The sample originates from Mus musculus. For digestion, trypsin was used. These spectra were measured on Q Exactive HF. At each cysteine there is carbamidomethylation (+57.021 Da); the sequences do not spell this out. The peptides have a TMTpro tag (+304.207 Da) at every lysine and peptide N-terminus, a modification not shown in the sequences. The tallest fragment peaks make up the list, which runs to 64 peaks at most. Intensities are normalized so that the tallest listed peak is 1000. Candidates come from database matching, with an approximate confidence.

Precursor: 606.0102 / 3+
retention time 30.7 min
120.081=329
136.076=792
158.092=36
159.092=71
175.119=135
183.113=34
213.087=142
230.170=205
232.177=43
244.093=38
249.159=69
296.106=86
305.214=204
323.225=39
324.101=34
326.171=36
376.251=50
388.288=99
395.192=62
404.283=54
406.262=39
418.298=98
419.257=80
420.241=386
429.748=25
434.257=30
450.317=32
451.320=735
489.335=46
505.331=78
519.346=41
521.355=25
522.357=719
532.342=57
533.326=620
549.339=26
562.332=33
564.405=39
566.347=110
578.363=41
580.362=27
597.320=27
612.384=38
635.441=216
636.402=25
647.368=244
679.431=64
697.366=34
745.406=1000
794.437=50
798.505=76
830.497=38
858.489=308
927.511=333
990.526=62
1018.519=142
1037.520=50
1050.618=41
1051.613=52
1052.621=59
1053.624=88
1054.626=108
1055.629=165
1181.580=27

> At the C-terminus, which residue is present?
It is lysine (K).

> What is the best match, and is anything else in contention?
1. DLPDLCYLAK: 99%

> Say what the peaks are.
136.076 [immonium Y], 213.087 [internal PD], 296.106 [internal CY-CO], 305.214 [tag ion], 324.101 [internal CY], 326.171 [internal LPD], 420.241 [b1], 451.320 [y1], 505.331 [a2], 522.357 [y2], 533.326 [b2], 635.441 [y3], 745.406 [b4], 798.505 [y4], 830.497 [a5], 858.489 [b5], 990.526 [a6], 1018.519 [b6], 1181.580 [b7]

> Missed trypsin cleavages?
No missed cleavages.

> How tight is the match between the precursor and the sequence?
The calculated m/z is 606.0105, so the error is -0.5 ppm.